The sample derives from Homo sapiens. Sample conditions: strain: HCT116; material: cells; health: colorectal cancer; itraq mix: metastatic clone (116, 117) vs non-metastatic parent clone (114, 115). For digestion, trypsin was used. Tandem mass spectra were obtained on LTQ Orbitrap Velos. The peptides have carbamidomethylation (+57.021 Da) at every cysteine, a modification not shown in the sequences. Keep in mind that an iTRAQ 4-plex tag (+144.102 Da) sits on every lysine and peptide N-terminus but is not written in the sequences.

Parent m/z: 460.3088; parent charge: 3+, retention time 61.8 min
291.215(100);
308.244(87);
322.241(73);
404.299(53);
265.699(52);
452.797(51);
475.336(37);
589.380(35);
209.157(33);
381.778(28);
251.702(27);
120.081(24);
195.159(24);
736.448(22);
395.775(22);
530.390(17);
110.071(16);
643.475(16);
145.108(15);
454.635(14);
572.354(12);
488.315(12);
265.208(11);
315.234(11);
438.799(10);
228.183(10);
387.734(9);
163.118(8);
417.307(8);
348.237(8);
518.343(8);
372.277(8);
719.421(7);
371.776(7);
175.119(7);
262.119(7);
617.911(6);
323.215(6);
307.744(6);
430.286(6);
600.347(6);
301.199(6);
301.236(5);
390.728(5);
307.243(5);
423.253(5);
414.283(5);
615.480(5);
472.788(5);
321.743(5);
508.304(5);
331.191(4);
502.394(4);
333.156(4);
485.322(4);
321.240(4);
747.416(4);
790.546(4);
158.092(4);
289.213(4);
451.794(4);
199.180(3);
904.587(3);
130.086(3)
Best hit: KLLFNALK (99%)
Mods: only the fixed ones; Backbone bonds with an ion: 7 of 7; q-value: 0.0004; Source protein: UDP-glucose:glycoprotein glucosyltransferase 2 (UGGT2, Q9NYU1); Organism: Homo sapiens; Order not shown by the fragments: none
Assigned peaks:
| m/z | ion |
|---|---|
| 120.08 | imm F |
| 145.11 | tag ion |
| 209.16 | b1^2 |
| 262.12 | internal-FN |
| 265.70 | b2^2 |
| 291.22 | y1 |
| 322.24 | b3^2 |
| 333.16 | internal-FNA |
| 395.78 | b4^2 |
| 404.30 | y2 |
| 417.31 | b1 |
| 452.80 | b5^2 |
| 454.64 | parent-NH3^3 |
| 475.34 | y3 |
| 488.32 | b6^2 |
| 502.39 | a2 |
| 530.39 | b2 |
| 572.35 | y4-NH3 |
| 589.38 | y4 |
| 615.48 | a3 |
| 643.48 | b3 |
| 719.42 | y5-NH3 |
| 736.45 | y5 |
| 790.55 | b4 |
| 904.59 | b5 |